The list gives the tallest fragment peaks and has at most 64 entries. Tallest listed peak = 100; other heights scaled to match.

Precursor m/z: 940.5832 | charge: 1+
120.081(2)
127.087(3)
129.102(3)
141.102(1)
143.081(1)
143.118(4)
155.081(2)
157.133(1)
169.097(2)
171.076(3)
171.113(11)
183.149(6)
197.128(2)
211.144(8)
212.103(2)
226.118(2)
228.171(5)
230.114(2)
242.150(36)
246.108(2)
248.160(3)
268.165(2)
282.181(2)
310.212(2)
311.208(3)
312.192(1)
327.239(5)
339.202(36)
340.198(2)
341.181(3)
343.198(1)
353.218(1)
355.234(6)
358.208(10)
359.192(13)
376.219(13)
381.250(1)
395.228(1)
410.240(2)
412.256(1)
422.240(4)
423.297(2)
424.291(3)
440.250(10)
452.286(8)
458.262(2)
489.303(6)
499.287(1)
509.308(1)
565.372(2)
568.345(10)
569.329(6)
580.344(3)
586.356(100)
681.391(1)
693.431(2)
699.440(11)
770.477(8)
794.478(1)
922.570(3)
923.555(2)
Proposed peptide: AVALPLQTK, 99%
PTMs: none
Elemental formula: C43H77N11O12
Monoisotopic mass: 939.5753 Da
Observed mass: 939.576 Da
Residues the ladder does not order: A1-V2
Fragment annotation: 129.102 is y1-H2O | 143.118 is a2 | 171.113 is b2 | 183.149 is int. LP-CO | 211.144 is int. LP | 212.103 is int. QT-H2O | 230.114 is int. QT | 242.150 is b3 | 248.160 is y2 | 282.181 is int. ALP | 327.239 is a4 | 339.202 is int. PLQ | 343.198 is int. LQT | 355.234 is b4 | 358.208 is y3-H2O | 376.219 is y3 | 381.250 is int. VALP | 424.291 is a5 | 440.250 is int. PLQT | 452.286 is b5 | 489.303 is y4 | 565.372 is b6 | 568.345 is y5-H2O | 569.329 is y5-NH3 | 586.356 is y5 | 693.431 is b7 | 699.440 is y6 | 770.477 is y7 | 794.478 is b8 | 922.570 is prec-H2O | 923.555 is prec-NH3

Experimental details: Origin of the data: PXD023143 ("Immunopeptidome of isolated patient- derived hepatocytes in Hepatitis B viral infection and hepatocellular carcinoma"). Organism of origin: Homo sapiens. Recorded for this sample: extract: HLA-I bound peptides (immunoprecipitation). The peptides were analyzed without enzymatic digestion. The instrument in this experiment was Orbitrap Fusion Lumos; ions were fragmented by HCD.